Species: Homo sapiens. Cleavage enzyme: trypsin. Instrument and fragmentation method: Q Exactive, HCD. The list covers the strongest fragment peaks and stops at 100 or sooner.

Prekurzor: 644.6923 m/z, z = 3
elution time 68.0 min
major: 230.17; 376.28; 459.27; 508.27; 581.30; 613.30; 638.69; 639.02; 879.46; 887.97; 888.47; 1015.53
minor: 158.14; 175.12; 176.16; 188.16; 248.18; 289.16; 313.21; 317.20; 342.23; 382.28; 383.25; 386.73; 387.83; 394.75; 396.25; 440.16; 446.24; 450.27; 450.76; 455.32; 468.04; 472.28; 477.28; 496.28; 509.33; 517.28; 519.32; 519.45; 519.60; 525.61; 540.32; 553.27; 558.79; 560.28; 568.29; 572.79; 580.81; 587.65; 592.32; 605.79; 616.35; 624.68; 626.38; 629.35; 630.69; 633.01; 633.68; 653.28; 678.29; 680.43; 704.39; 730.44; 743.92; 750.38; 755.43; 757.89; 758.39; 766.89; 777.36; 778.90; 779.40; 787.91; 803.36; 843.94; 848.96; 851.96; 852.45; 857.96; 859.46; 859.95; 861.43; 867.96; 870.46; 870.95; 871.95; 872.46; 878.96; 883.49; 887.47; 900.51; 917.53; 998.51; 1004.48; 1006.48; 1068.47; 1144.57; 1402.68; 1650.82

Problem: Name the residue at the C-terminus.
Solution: Lysine, K.

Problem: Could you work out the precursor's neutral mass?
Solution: Using (m/z − 1.00728) × 3, the mass is 1931.055 Da.

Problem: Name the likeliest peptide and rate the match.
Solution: [TMT6plex]-SEAVRQDEQQRK[TMT6plex]
Match probability: 0.99

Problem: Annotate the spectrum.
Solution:
prec-NH3+++: 639.02
cleaved tag: 230.17
y5++: 459.27
prec-H2O+++: 638.69
y1+: 376.28
b7++: 508.27
b7+: 1015.53
b3+: 517.28
b2+: 446.24
y5+: 917.53
b4+: 616.35
b11++ isotope: 779.40
y4++: 394.75
b11++: 778.90
b8++: 572.79
y10++: 743.92
b7-NH3+: 998.51
b5++: 386.73
y5-H2O++: 450.27
b6+: 900.51
b1+: 317.20
b8+: 1144.57
b5-NH3+: 755.43
b6-NH3+: 883.49
y10+++: 496.28
b6++: 450.76